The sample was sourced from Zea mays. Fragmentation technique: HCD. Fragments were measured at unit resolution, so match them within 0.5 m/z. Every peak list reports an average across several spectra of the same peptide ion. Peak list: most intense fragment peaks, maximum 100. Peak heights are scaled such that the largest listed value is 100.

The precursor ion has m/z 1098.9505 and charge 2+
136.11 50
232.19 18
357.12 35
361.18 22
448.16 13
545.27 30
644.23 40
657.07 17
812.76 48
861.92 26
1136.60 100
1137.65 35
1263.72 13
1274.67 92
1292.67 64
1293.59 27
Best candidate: YPSMDNVSS[Phospho]PTGSINSSMSR (0.45); else YPSMDNVS[Phospho]SPTGSINSSMSR (0.05)
The peaks do not settle the modification site.
Annotated peaks under the best match:
| m/z | ion |
|---|---|
| 1136.60 | y11 |
| 1292.67 | y13-98 |
| 1137.65 | y11 M+1 |
| 1293.59 | y13-98 M+1 |